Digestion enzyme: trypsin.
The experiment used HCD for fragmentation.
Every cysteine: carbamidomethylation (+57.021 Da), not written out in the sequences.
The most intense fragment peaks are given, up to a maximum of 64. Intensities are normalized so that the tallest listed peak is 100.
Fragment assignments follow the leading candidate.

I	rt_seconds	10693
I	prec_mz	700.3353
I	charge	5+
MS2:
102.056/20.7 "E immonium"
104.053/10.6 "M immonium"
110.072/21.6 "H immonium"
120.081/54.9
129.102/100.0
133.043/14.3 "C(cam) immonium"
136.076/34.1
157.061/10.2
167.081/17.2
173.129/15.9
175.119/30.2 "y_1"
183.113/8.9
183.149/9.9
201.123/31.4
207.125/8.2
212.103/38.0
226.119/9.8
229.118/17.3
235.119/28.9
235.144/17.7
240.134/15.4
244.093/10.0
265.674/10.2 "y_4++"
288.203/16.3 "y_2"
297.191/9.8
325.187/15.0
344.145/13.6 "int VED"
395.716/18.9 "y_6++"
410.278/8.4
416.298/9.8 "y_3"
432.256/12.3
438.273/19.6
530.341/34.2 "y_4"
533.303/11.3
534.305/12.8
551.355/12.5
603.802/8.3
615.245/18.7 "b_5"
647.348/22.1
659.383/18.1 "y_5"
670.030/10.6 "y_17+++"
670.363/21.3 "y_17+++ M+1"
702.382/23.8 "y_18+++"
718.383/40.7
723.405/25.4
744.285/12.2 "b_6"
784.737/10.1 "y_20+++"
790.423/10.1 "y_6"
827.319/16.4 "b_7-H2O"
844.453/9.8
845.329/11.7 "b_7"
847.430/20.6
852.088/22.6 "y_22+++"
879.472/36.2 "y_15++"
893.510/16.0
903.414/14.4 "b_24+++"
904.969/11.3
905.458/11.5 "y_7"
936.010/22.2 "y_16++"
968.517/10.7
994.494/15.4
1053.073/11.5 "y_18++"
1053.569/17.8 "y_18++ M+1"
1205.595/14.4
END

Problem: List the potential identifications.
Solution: (pyro)-QMEKDETVSDCSPHIANIGRLVEDMENKIR - 0.99

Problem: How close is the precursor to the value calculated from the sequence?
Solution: By calculation the m/z is 700.3350, which means an error of +0.5 ppm.